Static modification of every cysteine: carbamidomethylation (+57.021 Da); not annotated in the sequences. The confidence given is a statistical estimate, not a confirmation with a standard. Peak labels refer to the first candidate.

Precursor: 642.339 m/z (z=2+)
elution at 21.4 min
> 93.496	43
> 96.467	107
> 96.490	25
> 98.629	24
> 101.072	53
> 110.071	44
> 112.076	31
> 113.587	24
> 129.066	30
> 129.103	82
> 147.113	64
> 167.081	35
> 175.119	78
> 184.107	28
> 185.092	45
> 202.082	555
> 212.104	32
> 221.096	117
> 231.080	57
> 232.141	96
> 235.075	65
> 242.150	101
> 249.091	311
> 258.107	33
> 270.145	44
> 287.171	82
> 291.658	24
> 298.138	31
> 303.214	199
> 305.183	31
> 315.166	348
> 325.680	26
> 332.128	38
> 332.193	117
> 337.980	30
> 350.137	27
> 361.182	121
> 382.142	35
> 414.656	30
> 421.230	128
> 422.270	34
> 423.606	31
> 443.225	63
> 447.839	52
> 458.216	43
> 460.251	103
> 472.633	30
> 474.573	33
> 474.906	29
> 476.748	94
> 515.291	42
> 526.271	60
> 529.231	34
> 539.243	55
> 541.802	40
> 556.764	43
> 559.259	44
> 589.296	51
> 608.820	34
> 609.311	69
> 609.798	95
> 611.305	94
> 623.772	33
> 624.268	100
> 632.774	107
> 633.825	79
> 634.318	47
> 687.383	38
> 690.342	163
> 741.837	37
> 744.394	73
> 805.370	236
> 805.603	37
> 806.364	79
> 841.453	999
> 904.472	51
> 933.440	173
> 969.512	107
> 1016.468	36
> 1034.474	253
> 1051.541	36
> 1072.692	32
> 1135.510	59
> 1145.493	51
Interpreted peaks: 841.45 (y8) | 202.08 (b2) | 315.17 (b3) | 303.21 (y2) | 421.23 (y8^2+) | 969.51 (y9) | 242.15 (int IQ) | 476.75 (y9-NH3^2+) | 287.17 (a3) | 633.83 (prec-NH3^2+) | 175.12 (y1) | 744.39 (y7) | 443.23 (b4) | 539.24 (int PGATPD) | 101.07 (imm(Q)) | 270.15 (int ATP) | 515.29 (y4) | 541.80 (y10^2+) | 687.38 (y6) | 298.14 (b3-NH3) | 129.07 (int GA)
Match: SNIQPGATPDKR
Confidence: confident
Modified residues: none | Theoretical neutral mass: 1282.6630 Da | Source protein: Proteasomal ubiquitin receptor ADRM1 homolog (WBGene00115072, A0A8R1UFE8) | Protein's organism: Pristionchus pacificus | Precursor neutral mass: 1282.663 Da
Probable co-eluting peptide: M[Oxidation]TTQDTEVEGR (2+), giving 232.14 (y2) | 249.09 (b2) | 350.14 (b3) | 361.18 (y3) | 460.25 (y4) | 589.30 (y5) | 690.34 (y6) | 805.37 (y7) | 1034.47 (y9)

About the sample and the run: The study's record names Caenorhabditis briggsae and Pristionchus pacificus. The sample: material: whole animals (gravid adults); genotype: wild type; treatment: IgG control (rabbit IgG); time: adult; extract: immunoprecipitation. The digestion used trypsin. The instrument was Q Exactive Plus, and the fragmentation method was HCD.